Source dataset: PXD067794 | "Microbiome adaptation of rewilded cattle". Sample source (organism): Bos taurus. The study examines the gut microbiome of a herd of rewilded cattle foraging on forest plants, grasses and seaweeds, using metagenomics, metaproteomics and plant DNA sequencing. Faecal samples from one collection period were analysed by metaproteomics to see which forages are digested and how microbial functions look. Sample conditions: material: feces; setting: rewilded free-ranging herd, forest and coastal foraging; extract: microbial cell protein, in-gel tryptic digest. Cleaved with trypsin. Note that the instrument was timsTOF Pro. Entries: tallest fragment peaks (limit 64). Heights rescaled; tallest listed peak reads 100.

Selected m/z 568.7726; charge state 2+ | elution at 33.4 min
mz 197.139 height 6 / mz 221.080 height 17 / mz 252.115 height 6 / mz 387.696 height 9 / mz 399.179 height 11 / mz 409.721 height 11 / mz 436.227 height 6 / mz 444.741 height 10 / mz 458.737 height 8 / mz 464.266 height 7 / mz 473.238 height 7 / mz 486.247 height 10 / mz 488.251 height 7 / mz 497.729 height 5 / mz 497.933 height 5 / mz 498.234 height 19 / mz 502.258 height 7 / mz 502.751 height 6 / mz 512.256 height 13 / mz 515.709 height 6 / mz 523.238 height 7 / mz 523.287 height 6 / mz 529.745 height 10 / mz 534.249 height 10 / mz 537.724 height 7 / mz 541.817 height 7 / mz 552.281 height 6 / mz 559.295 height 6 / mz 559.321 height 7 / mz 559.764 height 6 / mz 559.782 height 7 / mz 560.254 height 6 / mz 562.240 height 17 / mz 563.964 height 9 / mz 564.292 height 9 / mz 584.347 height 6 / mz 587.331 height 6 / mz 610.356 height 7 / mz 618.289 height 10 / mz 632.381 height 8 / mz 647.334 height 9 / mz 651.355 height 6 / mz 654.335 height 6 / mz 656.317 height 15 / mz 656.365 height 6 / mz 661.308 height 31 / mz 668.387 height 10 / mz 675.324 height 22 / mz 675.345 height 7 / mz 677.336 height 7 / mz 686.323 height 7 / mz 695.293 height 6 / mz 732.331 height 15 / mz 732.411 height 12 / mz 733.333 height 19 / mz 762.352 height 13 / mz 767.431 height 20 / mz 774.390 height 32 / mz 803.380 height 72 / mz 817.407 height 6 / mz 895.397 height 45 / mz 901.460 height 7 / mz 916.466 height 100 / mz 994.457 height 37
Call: AAVYNHFISD
Confidence: 0.99
Formula: C52H73N13O16 | Theoretical neutral mass: 1135.5298 Da | Source protein: Complement C3 (C3, Q2UVX4) | Organism: Bos taurus | Neutral mass: 1135.531 Da
Peaks accounted for: {"221.080": "y2 +SD", "618.289": "y5 +HFI", "732.331": "y6 +N", "895.397": "y7 +Y", "994.457": "y8 +V", "497.729": "y8++", "656.317": "b6", "803.380": "b7 +F", "916.466": "b8 +I", "458.737": "b8++", "502.258": "b9++ +S", "559.764": "parent-H2O++", "560.254": "parent-NH3++", "399.179": "int NHF", "562.240": "int YNHF"}